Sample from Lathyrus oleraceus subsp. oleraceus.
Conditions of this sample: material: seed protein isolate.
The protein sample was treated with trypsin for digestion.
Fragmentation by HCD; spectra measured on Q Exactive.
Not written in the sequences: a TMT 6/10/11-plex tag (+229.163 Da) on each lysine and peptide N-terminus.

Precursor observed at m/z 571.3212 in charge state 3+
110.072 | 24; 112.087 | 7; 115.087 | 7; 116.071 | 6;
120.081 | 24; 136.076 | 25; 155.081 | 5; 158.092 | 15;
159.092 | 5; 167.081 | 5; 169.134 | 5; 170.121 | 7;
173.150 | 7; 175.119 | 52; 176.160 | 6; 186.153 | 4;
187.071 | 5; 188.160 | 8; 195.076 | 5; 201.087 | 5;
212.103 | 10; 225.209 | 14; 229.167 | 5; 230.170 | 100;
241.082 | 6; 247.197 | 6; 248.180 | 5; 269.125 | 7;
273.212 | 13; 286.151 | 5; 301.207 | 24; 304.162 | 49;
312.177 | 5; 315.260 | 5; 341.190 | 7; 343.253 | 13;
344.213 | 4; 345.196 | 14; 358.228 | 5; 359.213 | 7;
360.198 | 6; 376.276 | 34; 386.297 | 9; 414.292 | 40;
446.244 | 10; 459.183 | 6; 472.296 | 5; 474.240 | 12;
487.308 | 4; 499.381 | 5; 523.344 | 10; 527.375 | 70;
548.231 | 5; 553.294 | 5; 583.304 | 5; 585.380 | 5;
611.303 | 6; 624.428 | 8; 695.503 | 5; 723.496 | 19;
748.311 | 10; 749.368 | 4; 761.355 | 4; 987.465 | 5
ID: AILPVLQAEEDER, very strong
Calculated mass: 1710.9355 Da; Cleavages seen: 9 of 12; From protein: NADH dehydrogenase [ubiquinone] 1 alpha subcomplex subunit 13 (KIW84_063502, A0A9D5A6W5); Residues: 84-96; Species: Pisum sativum; Measured neutral mass: 1710.942 Da; Stretches of unproven order: L6-Q7, A8-E9, E10-D11
Peaks accounted for: 230.170 = whole tag, 527.375 = b3, 175.119 = y1, 304.162 = y2, 414.292 = b2, 301.207 = b1, 723.496 = b5, 158.092 = y1-17, 273.212 = a1, 748.311 = y6, 386.297 = a2, 624.428 = b4, 112.087 = immonium R-17, 548.231 = y4, 695.503 = a5, 499.381 = a3, 286.151 = y2-18